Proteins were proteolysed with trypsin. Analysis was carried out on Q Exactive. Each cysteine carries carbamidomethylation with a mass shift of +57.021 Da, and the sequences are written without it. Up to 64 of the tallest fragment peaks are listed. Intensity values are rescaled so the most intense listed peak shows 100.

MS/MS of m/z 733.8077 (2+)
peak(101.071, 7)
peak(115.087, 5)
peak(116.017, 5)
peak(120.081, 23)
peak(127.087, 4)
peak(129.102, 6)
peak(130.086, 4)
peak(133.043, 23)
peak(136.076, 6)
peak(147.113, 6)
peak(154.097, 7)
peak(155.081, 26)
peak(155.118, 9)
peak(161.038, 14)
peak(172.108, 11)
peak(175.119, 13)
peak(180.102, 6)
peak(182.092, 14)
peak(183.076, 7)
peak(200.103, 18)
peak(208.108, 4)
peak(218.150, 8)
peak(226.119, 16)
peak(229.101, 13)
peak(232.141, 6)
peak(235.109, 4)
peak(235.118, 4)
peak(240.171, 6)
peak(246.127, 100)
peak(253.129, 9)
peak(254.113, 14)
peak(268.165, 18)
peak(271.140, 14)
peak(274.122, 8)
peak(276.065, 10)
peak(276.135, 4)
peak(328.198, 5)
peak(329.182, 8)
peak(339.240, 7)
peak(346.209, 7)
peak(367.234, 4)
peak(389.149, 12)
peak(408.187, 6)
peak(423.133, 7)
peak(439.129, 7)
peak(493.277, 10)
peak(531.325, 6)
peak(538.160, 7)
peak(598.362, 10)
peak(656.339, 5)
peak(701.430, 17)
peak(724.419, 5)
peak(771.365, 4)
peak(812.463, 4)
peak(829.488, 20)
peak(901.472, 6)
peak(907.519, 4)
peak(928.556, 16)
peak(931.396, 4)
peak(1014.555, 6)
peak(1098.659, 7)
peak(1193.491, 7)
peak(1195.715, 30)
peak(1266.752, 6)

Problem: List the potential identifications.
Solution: CIDFCDYFQAK
ID confidence: 99%

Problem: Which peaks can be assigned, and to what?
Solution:
* 147.11 = y1
* 218.15 = y2
* 346.21 = y3
* 493.28 = y4
* 656.34 = y5
* 771.37 = y6
* 931.40 = y7
* 1193.49 = y9
* 274.12 = b2
* 389.15 = b3
* 129.10 = y1-H2O
* 130.09 = y1-NH3
* 328.20 = y3-H2O
* 329.18 = y3-NH3
* 133.04 = a1
* 246.13 = a2
* 423.13 = int(DFC)
* 439.13 = int(CDY)
* 538.16 = int(DFCD)
* 101.07 = Q immonium
* 120.08 = F immonium
* 136.08 = Y immonium